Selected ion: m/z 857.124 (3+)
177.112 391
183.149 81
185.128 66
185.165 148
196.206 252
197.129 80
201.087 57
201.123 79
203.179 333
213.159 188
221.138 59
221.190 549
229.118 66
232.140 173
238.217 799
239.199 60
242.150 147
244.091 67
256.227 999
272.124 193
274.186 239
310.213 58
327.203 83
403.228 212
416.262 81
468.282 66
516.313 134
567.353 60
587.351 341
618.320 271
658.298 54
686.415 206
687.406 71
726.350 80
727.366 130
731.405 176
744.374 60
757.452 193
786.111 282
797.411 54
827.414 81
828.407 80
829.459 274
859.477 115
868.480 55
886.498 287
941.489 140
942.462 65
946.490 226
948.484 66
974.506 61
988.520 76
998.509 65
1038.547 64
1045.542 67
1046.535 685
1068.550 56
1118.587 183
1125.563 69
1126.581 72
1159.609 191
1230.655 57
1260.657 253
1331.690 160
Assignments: 1046.535 (y9), 587.351 (y5), 886.498 (y8), 1260.657 (y11), 274.186 (y2), 403.228 (y3), 686.415 (y6), 272.124 (b3), 757.452 (y7), 1159.609 (y10), 1331.690 (y12), 242.150 (internal VAA), 516.313 (y4), 327.203 (internal AALA), 1125.563 (b12), 1068.550 (b11), 868.480 (y8-H2O)
Best candidate: DGVANWVAALAGLATLC(cam)EAVALEVR
Reliability: confident, 99%
Mods: carbamidomethylation on C17 | Share of listed intensity explained: 32% | Bond coverage: 14 of 24 | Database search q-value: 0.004 | Source protein: Adenylosuccinate lyase (purB, Q0RB98) | Protein positions: 219-243 | Taxon: Frankia alni | Order not shown by the fragments: D1-V3, A4-A11, V24-R25

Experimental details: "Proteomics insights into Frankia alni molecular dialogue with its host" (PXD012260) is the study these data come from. The origin of the sample is Frankia alni ACN14a. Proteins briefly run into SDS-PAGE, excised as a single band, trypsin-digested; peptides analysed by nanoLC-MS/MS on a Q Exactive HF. Sample conditions: strain: ACN14a. Protein cleavage by trypsin.